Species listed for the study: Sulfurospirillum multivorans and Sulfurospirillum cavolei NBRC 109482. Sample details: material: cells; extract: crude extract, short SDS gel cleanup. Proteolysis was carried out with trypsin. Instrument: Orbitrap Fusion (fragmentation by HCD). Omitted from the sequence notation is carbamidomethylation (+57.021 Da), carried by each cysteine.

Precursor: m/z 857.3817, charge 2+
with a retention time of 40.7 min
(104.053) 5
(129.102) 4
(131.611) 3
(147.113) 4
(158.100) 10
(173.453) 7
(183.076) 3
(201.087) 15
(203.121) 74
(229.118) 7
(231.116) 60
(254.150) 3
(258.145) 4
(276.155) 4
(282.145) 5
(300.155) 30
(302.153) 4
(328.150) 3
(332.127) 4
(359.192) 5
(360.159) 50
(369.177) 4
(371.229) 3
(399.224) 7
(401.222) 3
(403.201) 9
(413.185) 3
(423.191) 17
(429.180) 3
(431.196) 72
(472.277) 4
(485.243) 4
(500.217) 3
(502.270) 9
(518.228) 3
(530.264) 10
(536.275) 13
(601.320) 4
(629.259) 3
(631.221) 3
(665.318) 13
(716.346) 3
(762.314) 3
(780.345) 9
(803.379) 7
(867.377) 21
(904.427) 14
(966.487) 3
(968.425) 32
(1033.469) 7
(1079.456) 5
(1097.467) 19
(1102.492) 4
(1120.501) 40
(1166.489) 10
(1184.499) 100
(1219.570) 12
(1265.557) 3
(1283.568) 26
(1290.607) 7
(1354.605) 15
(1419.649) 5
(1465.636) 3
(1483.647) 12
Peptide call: MVEAVSETSDELM(+15.99)EK [99%]
Formula: C69H116N16O30S2
Error: +0.2 ppm
Share of listed intensity explained: 92%
Protein match: Elongation factor G (fusA, A0AA86AJA1)
Protein positions: 216-230
Organism: Sulfurospirillum multivorans
Neutral mass: 1712.749 Da
Order not shown by the fragments: M1-V2
Marked peaks:
(104.053) 5 imm(M)
(129.102) 4 y1-H2O
(131.611) 3 ?
(147.113) 4 y1
(158.100) 10 ?
(173.453) 7 ?
(183.076) 3 internal-EA-H2O
(201.087) 15 internal-EA
(203.121) 74 a2
(229.118) 7 internal-VE
(231.116) 60 b2
(254.150) 3 ?
(258.145) 4 y2-H2O
(276.155) 4 y2
(282.145) 5 internal-VEA-H2O
(300.155) 30 internal-VEA
(302.153) 4 ?
(328.150) 3 ?
(332.127) 4 ?
(359.192) 5 y3-CH4SO
(360.159) 50 b3
(369.177) 4 ?
(371.229) 3 ?
(399.224) 7 internal-VEAV
(401.222) 3 ?
(403.201) 9 a4
(413.185) 3 b4-H2O
(423.191) 17 y3
(429.180) 3 ?
(431.196) 72 b4
(472.277) 4 y4-CH4SO
(485.243) 4 ?
(500.217) 3 ?
(502.270) 9 a5
(518.228) 3 ?
(530.264) 10 b5
(536.275) 13 y4
(601.320) 4 y5-CH4SO
(629.259) 3 ?
(631.221) 3 ?
(665.318) 13 y5
(716.346) 3 y6-CH4SO
(762.314) 3 ?
(780.345) 9 y6
(803.379) 7 y7-CH4SO
(867.377) 21 y7
(904.427) 14 y8-CH4SO
(966.487) 3 ?
(968.425) 32 y8
(1033.469) 7 y9-CH4SO
(1079.456) 5 y9-H2O
(1097.467) 19 y9
(1102.492) 4 ?
(1120.501) 40 y10-CH4SO
(1166.489) 10 y10-H2O
(1184.499) 100 y10
(1219.570) 12 y11-CH4SO
(1265.557) 3 y11-H2O
(1283.568) 26 y11
(1290.607) 7 y12-CH4SO
(1354.605) 15 y12
(1419.649) 5 y13-CH4SO
(1465.636) 3 y13-H2O
(1483.647) 12 y13